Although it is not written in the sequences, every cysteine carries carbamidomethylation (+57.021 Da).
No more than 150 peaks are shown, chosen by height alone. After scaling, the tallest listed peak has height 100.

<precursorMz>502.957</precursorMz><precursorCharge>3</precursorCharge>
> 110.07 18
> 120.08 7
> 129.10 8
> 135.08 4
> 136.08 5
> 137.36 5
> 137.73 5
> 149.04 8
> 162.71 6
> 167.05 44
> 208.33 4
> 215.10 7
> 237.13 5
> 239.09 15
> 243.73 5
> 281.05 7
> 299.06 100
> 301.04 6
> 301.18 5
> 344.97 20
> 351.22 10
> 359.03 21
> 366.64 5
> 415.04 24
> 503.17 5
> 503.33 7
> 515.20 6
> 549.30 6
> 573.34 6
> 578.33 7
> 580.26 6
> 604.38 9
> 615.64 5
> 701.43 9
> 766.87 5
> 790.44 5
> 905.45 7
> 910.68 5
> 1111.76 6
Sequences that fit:
1. IIHVDIDPTSIRK (0.90)
PTMs: none; Elemental formula: C67H115N19O20; Explained intensity: 14%; Bond coverage: 3 of 12; Species: Nitrospira moscoviensis; Stretches of unproven order: I1-D5, I6-D7, T9-K13
Interpreted peaks: 110.07 (H immonium); 129.10 (y1-H2O); 351.22 (y6²⁺); 578.33 (b5); 604.38 (y5); 701.43 (y6)

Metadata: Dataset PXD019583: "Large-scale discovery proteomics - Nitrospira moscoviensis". This one is from Nitrospira moscoviensis. Recorded for this sample: run type: fraction series; strain: M-1; genome: NZ_CP011801.1; material: cells; medium: NOB mineral salts medium with nitrite; setting: membrane bioreactor, steady state; extract: soluble protein fraction, high pH reversed-phase fractionated; fraction: high pH fraction 7. The peptides result from digestion with trypsin. The experiment used Q Exactive as its mass spectrometer.